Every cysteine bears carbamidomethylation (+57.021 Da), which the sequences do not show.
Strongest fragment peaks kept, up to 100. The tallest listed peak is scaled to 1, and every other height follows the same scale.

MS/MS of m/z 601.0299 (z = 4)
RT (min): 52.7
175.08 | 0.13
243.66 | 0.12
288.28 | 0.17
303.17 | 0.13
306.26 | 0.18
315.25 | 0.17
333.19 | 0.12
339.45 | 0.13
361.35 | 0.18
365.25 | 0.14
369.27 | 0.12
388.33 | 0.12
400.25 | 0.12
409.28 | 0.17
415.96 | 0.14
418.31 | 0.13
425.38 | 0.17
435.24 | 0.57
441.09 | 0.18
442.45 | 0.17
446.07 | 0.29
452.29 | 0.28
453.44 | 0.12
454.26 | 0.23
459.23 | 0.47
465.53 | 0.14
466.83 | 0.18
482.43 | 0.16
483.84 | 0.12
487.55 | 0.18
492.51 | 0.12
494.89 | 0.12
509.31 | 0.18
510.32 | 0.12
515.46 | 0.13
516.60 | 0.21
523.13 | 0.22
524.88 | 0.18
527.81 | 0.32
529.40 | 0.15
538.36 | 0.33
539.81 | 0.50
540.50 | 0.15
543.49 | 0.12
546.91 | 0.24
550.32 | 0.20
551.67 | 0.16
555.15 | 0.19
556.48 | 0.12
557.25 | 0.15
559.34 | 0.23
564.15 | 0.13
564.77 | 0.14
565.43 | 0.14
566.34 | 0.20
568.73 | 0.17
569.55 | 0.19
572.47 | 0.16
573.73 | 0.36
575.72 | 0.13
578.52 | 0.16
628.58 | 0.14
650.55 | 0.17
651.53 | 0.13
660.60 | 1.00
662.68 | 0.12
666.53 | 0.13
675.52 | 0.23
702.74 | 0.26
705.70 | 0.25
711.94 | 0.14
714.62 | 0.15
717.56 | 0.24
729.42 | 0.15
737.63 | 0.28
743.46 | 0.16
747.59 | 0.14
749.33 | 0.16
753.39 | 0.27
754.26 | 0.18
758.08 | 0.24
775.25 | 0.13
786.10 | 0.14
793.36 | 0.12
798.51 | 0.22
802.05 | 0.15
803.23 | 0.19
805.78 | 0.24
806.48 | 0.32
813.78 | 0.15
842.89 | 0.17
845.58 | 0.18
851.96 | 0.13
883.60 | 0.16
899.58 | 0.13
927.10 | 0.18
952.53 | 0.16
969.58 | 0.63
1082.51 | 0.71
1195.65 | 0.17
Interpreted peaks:
| m/z | ion |
|---|---|
| 175.08 | y1 |
| 435.24 | y3 |
| 459.23 | b5 |
| 529.40 | b6-NH3 |
| 539.81 | y9++ |
| 650.55 | y5 |
| 660.60 | y11++ |
| 662.68 | b12++ |
| 675.52 | b7 |
| 737.63 | y6 |
| 798.51 | y13++ |
| 806.48 | b8 |
| 952.53 | b9-NH3 |
| 969.58 | b9 |
| 1082.51 | b10 |
| 1195.65 | b11 |
Interpretation: NGGETSEMYLIQPEDSSKPYR, 99%
Modifications: none | Intensity explained: 29% | Bond coverage: 11 of 20 | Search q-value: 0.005 | Measured neutral mass: 2400.090 Da | Order not shown by the fragments: N1-T5, S6-E7, P13-D15, S17-K18, P19-Y20

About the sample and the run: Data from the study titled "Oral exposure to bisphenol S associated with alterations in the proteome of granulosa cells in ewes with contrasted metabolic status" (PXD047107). Origin (species): Ovis aries. The study examines how chronic oral bisphenol S exposure (0 or 50 µg/kg/day) affects the granulosa cell proteome of ewes on restricted or well-fed diets, in a 2x2 design with 4 pooled biological replicates per group. The enzyme used for digestion was trypsin. The mass spectrometer was LTQ Orbitrap Velos. Expect fragment mass errors of up to 0.5 m/z.